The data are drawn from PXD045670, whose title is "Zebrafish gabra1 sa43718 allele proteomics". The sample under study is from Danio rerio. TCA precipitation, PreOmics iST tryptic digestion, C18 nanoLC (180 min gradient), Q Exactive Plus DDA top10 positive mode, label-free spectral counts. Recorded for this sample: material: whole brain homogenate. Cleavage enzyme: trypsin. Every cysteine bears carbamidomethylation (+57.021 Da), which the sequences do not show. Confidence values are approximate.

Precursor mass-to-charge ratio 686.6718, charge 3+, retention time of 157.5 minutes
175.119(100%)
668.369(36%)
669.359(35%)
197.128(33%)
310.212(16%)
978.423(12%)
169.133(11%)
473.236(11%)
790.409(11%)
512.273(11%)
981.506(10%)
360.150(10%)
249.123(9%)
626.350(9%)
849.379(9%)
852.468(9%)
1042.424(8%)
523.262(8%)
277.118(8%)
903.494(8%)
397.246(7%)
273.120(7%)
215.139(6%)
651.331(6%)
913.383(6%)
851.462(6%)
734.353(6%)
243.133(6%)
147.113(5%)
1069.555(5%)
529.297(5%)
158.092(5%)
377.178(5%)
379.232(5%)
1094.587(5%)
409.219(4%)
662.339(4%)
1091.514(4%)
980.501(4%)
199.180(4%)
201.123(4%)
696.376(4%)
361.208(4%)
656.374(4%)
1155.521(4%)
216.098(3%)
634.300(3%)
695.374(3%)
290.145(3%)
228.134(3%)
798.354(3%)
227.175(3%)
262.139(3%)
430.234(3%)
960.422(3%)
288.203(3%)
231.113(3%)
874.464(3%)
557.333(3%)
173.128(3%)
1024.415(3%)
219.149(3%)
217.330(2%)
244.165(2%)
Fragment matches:
- y(1), 175.119
- y(3), 409.219
- y(4), 523.262
- y(6), 798.354
- y(7), 913.383
- y(8), 1042.424
- y(12)++, 734.353
- b(7), 790.409
- b(8), 903.494
- y(1)-NH3, 158.092
- y(5)-NH3, 634.300
- y(7)-CH4SO, 849.379
- y(8)-CH4SO, 978.423
- y(8)-H2O, 1024.415
- y(9)-CH4SO, 1091.514
Best match: IKADYAQLLEDM[Oxidation]QNSFR [0.99]
Mods: oxidation on M12
Formula: C89H140N24O30S
Calculated mass: 2056.9888 Da
Mass error: +2.3 ppm
Explained intensity: 35%
Bond coverage: 9 of 16
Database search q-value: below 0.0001